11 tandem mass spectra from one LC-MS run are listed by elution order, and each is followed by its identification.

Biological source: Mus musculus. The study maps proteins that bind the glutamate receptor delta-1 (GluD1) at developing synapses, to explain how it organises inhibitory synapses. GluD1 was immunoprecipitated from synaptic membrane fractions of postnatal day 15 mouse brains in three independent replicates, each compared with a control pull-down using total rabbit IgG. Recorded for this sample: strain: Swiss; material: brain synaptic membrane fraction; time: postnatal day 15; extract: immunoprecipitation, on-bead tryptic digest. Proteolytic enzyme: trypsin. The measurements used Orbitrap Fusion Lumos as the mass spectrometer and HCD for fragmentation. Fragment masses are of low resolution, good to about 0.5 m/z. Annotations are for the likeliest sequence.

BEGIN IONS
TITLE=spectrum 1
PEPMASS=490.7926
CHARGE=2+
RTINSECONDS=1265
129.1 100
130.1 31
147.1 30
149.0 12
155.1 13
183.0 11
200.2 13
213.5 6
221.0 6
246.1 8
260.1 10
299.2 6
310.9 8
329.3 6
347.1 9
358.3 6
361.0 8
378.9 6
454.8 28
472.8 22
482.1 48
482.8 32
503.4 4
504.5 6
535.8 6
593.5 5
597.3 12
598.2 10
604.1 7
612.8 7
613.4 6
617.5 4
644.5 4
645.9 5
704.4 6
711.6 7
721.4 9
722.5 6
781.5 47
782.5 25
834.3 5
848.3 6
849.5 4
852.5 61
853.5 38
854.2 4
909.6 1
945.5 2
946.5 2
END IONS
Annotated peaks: 129.1 = y1-H2O | 147.1 = y1 | 183.0 = b2-NH3 | 200.2 = b2 | 260.1 = y2 | 299.2 = y5²⁺ | 329.3 = y3-H2O | 347.1 = y3 | 482.1 = prec-H2O²⁺ | 597.3 = y5 | 704.4 = b7-NH3 | 721.4 = b7 | 781.5 = y7 | 782.5 = y7 13C | 852.5 = y8 | 853.5 = y8 13C
Best match: KAALYSSIK (confidence 99%)
Bond coverage: 6 of 8

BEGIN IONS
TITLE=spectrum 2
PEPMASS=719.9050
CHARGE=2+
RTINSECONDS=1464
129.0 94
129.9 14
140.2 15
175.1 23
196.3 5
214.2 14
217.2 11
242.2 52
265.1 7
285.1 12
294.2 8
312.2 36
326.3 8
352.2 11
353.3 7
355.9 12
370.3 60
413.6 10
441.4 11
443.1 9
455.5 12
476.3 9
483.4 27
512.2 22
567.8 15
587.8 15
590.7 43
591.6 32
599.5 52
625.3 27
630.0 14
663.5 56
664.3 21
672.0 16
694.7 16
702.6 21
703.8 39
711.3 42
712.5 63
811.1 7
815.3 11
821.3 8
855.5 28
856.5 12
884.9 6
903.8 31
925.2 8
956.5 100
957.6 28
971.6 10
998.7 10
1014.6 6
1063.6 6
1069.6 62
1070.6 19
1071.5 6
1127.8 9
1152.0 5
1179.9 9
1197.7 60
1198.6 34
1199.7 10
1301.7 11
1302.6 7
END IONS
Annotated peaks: 175.1 = y1 | 214.2 = a2 | 242.2 = b2 | 294.2 = y2-H2O | 312.2 = y2 | 352.2 = b3-H2O | 370.3 = b3 | 441.4 = y3 | 455.5 = a4 or b8-H2O²⁺ | 483.4 = b4 | 512.2 = y4 | 599.5 = y10²⁺ | 625.3 = y5 | 663.5 = y11²⁺ | 711.3 = prec-H2O²⁺ | 855.5 = y7 | 856.5 = y7 13C | 956.5 = y8 | 957.6 = y8 13C | 998.7 = b9 | 1069.6 = y9 | 1070.6 = y9 13C | 1197.7 = y10 | 1198.6 = y10 13C
Best match: LKQITTELAEHR (confidence 99%)
Bond coverage: 10 of 11

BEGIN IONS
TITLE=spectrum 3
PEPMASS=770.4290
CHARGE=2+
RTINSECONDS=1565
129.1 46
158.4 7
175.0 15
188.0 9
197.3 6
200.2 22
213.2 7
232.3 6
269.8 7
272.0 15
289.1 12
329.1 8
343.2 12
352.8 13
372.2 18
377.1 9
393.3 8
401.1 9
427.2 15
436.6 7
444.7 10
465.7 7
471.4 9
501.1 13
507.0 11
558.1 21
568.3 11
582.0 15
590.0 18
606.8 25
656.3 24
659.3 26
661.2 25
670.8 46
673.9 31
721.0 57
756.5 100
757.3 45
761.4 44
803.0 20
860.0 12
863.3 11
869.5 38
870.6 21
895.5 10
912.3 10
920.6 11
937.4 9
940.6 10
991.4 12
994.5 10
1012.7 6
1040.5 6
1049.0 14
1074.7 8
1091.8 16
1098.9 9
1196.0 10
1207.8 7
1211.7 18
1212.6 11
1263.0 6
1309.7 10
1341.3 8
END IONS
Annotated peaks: 175.0 = y1 | 200.2 = b2 | 289.1 = y2 | 329.1 = b3 | 558.1 = b5 | 659.3 = y5 | 670.8 = y11²⁺ | 756.5 = y6 | 757.3 = y6 13C | 761.4 = prec-H2O²⁺ | 863.3 = b8-H2O | 869.5 = y7 | 870.6 = y7 13C | 994.5 = b9 | 1211.7 = y10 | 1212.6 = y10 13C
Best match: AKENDLLPLEKNR (confidence 98%)
Bond coverage: 9 of 12

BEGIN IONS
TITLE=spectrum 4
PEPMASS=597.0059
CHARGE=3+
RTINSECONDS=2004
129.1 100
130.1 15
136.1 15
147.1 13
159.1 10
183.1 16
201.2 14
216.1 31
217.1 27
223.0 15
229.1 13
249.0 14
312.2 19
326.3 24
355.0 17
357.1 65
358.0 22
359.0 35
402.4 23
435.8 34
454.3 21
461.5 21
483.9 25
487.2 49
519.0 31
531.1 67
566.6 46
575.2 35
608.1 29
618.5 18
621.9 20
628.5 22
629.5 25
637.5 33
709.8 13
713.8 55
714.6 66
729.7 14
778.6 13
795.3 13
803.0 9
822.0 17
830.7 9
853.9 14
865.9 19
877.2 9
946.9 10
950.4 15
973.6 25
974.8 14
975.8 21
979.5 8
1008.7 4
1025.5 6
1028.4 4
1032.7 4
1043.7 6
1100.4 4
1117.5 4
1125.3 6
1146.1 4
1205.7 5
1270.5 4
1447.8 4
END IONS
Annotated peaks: 129.1 = y1-H2O | 147.1 = y1 | 402.4 = y3 | 487.2 = y8²⁺ | 519.0 = y13³⁺ | 531.1 = b9²⁺ | 575.2 = b5 | 608.1 = y10²⁺ | 628.5 = y5 | 713.8 = y12²⁺ | 729.7 = y6 | 973.6 = y8 | 1043.7 = b9-NH3
Best match: FSKPDLKPFTPEVRK (confidence 99%)
Bond coverage: 8 of 14

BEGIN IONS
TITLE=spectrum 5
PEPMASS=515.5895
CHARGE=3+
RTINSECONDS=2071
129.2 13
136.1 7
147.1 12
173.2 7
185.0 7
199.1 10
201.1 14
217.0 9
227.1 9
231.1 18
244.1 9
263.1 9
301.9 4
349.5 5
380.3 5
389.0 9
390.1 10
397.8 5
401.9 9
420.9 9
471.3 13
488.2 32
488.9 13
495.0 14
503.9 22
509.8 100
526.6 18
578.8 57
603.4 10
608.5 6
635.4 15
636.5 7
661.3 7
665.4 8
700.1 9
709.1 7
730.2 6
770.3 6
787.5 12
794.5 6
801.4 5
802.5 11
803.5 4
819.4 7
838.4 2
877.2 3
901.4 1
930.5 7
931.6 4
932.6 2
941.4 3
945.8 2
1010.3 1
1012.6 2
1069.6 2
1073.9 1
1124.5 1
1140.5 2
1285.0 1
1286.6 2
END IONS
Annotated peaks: 129.2 = y1-H2O | 147.1 = y1 | 389.0 = b3 or y6-H2O²⁺ | 390.1 = y3 | 397.8 = y6²⁺ | 471.3 = y7²⁺ | 509.8 = prec-H2O³⁺ | 578.8 = y9²⁺ | 635.4 = y10²⁺ | 665.4 = y5 | 700.1 = b11²⁺ or y11-H2O²⁺ | 709.1 = y11²⁺ | 794.5 = y6 | 941.4 = y7 | 1069.6 = y8
Best match: QFLSQFEM[Oxidation]QSRK (confidence 99%)
Bond coverage: 9 of 11

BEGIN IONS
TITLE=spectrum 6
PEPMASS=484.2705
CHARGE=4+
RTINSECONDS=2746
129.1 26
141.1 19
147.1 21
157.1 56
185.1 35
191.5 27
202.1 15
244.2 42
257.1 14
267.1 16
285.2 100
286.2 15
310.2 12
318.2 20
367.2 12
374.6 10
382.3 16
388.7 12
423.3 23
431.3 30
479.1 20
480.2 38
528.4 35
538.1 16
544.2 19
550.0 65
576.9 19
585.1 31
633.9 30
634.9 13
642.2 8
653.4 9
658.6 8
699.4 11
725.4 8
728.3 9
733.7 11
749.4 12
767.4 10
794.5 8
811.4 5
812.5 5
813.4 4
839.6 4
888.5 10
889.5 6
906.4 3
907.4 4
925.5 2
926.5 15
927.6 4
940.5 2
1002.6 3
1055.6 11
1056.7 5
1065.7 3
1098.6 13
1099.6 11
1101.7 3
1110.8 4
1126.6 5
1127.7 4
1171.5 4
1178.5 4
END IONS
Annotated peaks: 129.1 = a1 or y1-H2O | 147.1 = y1 | 157.1 = b2²⁺ | 244.2 = y2 | 285.2 = a2 | 318.2 = b8³⁺ | 479.1 = b13³⁺ | 480.2 = prec-H2O⁴⁺ | 699.4 = a6 | 794.5 = y7-H2O | 811.4 = y15²⁺ | 1065.7 = b9 | 1110.8 = y10
Best match: RRGDLEPQLGSPQQKPK (confidence 95%)
Bond coverage: 7 of 16

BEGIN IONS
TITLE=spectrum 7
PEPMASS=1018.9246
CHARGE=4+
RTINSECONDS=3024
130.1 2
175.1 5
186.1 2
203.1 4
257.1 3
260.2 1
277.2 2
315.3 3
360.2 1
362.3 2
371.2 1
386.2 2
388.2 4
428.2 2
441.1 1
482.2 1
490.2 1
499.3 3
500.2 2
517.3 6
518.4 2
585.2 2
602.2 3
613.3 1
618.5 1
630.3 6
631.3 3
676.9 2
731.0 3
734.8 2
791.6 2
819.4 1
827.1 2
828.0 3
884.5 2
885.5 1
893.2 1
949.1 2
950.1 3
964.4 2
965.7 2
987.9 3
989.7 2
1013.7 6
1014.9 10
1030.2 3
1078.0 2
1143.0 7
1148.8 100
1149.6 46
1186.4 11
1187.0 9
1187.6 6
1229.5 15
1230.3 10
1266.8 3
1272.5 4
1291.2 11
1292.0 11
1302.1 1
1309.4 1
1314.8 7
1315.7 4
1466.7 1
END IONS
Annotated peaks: 130.1 = y1-NH3 | 175.1 = a2 | 203.1 = b2 | 257.1 = y2-H2O | 260.2 = b3 | 388.2 = b4 | 499.3 = b5-H2O | 517.3 = b5 | 518.4 = b5 13C | 630.3 = b6 | 631.3 = b6 13C | 827.1 = y15²⁺ | 884.5 = y16²⁺ | 949.1 = y17²⁺ | 1013.7 = y18²⁺ | 1014.9 = prec-H2O⁴⁺ | 1078.0 = y19²⁺ | 1148.8 = y30³⁺ | 1229.5 = y32³⁺ | 1291.2 = y34³⁺ | 1466.7 = y13
Best match: MAGQEIPEEGREVEEFSEEEDADDSDDSEAEKQSQK (confidence 99%)
Bond coverage: 11 of 35

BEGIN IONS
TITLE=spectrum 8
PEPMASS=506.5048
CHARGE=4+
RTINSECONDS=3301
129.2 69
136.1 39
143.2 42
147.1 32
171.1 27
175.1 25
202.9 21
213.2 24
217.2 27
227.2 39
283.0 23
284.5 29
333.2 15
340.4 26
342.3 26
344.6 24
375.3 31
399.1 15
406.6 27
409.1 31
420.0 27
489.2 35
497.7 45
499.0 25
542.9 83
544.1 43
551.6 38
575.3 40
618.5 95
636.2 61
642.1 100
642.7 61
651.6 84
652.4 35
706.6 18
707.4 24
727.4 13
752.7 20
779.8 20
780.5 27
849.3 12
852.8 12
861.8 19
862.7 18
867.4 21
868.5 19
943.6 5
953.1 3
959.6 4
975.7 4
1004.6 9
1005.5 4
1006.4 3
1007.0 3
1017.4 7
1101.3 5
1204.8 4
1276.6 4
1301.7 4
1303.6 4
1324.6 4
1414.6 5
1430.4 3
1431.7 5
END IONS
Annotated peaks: 136.1 = Imm-Y | 143.2 = a2 | 171.1 = b2 | 175.1 = y1 | 409.1 = y3 | 575.3 = b5-H2O | 618.5 = y15³⁺ | 636.2 = b11²⁺ | 642.1 = y16³⁺ | 651.6 = y11²⁺ | 779.8 = y13²⁺ | 849.3 = y7-H2O | 861.8 = y14²⁺ | 867.4 = y7 | 1004.6 = y8 | 1005.5 = y8 13C | 1204.8 = y10 | 1301.7 = y11
Best match: VAMYKEPSLHDLTEFSR (confidence 99%)
Bond coverage: 11 of 16

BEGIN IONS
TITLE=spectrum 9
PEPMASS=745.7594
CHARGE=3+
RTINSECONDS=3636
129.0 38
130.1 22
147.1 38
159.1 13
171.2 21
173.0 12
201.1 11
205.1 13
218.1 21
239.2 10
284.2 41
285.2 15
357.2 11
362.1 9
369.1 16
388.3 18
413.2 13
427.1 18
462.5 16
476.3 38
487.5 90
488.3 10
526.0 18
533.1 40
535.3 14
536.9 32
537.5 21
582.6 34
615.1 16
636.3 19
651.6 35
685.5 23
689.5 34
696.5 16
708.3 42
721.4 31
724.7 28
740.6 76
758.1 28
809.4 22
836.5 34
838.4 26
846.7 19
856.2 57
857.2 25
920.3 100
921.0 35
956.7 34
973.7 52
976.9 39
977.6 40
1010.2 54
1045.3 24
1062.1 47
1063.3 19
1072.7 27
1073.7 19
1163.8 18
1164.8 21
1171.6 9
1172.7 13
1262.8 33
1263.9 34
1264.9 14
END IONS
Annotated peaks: 147.1 = y1 | 171.2 = b2 | 201.1 = y2-NH3 | 218.1 = y2 | 284.2 = b3 | 388.3 = y4 | 427.1 = b8²⁺ | 476.3 = b9²⁺ | 487.5 = y9²⁺ | 533.1 = b10²⁺ | 536.9 = y10²⁺ | 582.6 = b11²⁺ | 651.6 = y18³⁺ | 696.5 = b7 | 708.3 = y20³⁺ | 721.4 = y7 | 758.1 = b14²⁺ | 836.5 = y8 | 856.2 = y16²⁺ | 920.3 = y17²⁺ | 973.7 = y9 | 976.9 = y18²⁺ | 1045.3 = b20²⁺ | 1062.1 = y20²⁺ | 1072.7 = y10 | 1073.7 = y10 13C | 1163.8 = b11 | 1171.6 = y11 | 1262.8 = b12
Best match: IGLIQGNRVLVVHDGFEGLAK (confidence 99%)
Bond coverage: 16 of 20

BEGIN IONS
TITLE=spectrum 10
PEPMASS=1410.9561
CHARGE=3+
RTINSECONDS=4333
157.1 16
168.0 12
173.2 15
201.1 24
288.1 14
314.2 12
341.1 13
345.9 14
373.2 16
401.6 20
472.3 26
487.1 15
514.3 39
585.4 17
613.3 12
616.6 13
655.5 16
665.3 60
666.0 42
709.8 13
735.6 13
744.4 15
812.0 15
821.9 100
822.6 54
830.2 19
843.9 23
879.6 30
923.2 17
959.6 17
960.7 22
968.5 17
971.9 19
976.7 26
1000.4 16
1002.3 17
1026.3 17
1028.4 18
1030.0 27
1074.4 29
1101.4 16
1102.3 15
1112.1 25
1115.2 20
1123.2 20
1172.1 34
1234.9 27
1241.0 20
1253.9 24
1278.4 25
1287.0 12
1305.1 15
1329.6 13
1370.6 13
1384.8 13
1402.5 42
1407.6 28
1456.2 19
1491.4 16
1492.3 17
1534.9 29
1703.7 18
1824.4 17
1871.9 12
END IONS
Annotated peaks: 157.1 = y1-H2O | 173.2 = a2 | 201.1 = b2 | 514.3 = b5 | 585.4 = b6 | 665.3 = y11²⁺ | 744.4 = y6 | 821.9 = y14²⁺ | 879.6 = y15²⁺ | 1000.4 = b10 | 1002.3 = y8 | 1074.4 = b21²⁺ | 1172.1 = y20²⁺ | 1253.9 = y21²⁺ | 1329.6 = y11 | 1402.5 = b14-H2O | 1491.4 = y26²⁺ or b28-H2O²⁺ | 1534.9 = y27²⁺ | 1871.9 = b18-NH3
Best match: LSEALAEDGNYSAVGFTYGSDYYDPSEPTEEEEPSKQR (confidence 90%)
Bond coverage: 13 of 37

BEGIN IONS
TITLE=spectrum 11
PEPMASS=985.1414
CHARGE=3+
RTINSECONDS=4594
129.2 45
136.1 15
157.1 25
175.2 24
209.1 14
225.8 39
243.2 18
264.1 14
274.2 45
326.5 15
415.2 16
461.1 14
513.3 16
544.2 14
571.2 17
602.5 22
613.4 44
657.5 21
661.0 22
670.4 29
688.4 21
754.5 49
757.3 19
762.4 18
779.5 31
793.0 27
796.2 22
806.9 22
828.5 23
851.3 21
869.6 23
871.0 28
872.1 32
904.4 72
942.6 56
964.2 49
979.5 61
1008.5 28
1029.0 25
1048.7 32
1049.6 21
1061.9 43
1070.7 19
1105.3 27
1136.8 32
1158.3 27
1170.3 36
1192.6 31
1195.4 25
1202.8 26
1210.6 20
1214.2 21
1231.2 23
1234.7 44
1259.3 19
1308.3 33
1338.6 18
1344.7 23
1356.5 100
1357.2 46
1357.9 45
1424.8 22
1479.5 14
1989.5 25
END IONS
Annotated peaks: 157.1 = y1-H2O | 175.2 = y1 | 243.2 = b2 | 274.2 = y2 | 415.2 = y7²⁺ | 613.4 = y5 | 754.5 = y13²⁺ | 828.5 = y7 | 851.3 = b22³⁺ | 872.1 = y22³⁺ | 942.6 = y24³⁺ | 979.5 = prec-H2O³⁺ | 1048.7 = b9 | 1049.6 = b9 13C | 1061.9 = y18²⁺ | 1070.7 = y9-H2O | 1105.3 = y19²⁺ | 1202.8 = y10 | 1210.6 = b21-H2O²⁺ | 1356.5 = y23²⁺
Best match: KNPFEESSEPWDSSMNLFSKPIEVR (confidence 90%)
Bond coverage: 13 of 24